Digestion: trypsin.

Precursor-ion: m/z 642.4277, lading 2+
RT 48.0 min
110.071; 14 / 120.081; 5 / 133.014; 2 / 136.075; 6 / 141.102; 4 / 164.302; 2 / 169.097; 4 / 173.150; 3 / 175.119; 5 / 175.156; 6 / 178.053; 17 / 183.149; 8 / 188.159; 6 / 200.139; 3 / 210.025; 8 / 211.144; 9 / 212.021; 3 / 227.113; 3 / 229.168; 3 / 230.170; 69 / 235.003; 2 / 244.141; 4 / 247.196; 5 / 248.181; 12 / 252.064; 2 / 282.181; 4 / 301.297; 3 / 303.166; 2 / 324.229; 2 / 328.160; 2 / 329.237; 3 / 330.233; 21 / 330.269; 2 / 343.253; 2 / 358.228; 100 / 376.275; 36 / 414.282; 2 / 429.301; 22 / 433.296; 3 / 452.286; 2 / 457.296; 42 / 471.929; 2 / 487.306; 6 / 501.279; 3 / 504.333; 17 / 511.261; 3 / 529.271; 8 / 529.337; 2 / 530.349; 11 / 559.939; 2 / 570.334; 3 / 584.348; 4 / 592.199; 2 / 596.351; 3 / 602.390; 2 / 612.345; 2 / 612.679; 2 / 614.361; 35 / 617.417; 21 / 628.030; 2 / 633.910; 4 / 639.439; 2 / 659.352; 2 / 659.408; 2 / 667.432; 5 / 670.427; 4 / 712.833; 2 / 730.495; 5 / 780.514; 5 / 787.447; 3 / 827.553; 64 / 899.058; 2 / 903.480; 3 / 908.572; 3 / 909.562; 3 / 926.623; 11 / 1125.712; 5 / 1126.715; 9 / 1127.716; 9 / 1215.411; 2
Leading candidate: [+229.1629]-QVPILQK[+229.1629]
Posterior probability: 99%
Modified residues: a TMT 6/10/11-plex tag on the N-terminus and a TMT 6/10/11-plex tag on K7
Chemical formula: C54[13C]8H108N12[15N]2O14
Monoisotopic mass: 1282.8379 Da
Precursor error: +2.3 ppm
Bond coverage: 6 of 6
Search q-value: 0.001
Matched peaks: [(183.149, "internal PI-CO"), (211.144, "internal PI"), (230.170, "whole tag"), (324.229, "internal PIL"), (330.233, "a1+"), (358.228, "b1+"), (376.275, "y1+"), (414.282, "y5++"), (429.301, "a2+"), (452.286, "internal PILQ"), (457.296, "b2+"), (487.306, "y2-NH3+"), (504.333, "y2+"), (617.417, "y3+"), (633.910, "p-NH3++"), (639.439, "a4+"), (667.432, "b4+"), (730.495, "y4+"), (780.514, "b5+"), (827.553, "y5+"), (908.572, "b6+"), (926.623, "y6+")]